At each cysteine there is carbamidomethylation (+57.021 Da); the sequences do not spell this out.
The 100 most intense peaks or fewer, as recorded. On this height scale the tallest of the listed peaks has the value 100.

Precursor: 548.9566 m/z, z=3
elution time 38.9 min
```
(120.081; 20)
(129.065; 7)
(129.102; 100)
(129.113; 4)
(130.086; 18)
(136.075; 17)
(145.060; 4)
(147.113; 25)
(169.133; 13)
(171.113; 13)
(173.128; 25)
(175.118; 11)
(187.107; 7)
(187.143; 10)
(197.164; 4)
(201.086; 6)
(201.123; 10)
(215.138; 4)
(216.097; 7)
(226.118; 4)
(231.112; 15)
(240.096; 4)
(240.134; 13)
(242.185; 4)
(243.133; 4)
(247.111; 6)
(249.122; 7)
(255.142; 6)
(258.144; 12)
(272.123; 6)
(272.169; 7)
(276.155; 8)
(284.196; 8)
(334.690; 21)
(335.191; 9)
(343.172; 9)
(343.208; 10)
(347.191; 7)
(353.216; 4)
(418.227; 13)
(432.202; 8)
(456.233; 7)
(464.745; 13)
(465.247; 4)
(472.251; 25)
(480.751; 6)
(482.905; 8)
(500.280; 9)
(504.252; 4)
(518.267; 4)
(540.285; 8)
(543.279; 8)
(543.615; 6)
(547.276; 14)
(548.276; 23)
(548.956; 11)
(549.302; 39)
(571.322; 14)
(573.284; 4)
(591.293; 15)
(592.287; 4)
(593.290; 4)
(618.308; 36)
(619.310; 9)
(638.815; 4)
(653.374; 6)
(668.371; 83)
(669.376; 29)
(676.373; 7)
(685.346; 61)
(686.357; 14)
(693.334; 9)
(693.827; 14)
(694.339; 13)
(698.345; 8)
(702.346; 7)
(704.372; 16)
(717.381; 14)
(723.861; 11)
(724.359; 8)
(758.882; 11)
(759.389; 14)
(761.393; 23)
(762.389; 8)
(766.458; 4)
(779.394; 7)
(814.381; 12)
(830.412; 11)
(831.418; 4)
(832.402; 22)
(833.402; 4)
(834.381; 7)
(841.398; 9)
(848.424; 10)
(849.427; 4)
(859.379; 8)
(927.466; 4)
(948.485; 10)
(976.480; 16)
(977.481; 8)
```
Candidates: {"KLQWEKDVAEAAEK": "very strong"}
Elemental formula: C73H117N19O24 | Intensity explained: 38% | Bonds covered: 11 of 13 | Taxon: Nasonia vitripennis | Observed mass: 1643.848 Da
Labelled peaks:
y1-H2O 129.10
b12^2+ 685.35
y6 618.31
y1 147.11
y8 832.40
y1-NH3 130.09
y7 717.38
y5 547.28
y12-NH3^2+ 693.83
y13^2+ M+1 759.39
b7^2+ 464.75
y4 418.23
y2-H2O 258.14
y8-H2O 814.38
y13^2+ 758.88
precursor^3+ 548.96
y12-H2O^2+ 693.33
y6 M+1 619.31
precursor-NH3^3+ 543.28
y2 276.16
y3 347.19
y12^2+ 702.35
b7-NH3^2+ 456.23
precursor-NH3^3+ M+1 543.62
y9^2+ 480.75
AEA internal 272.12
y8 M+1 833.40
b3-NH3 353.22
b2 242.19
b7^2+ M+1 465.25

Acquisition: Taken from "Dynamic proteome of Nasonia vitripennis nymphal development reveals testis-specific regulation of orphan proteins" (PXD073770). Material from Nasonia vitripennis was analysed. The sample was digested using trypsin. Measured on Q Exactive HF.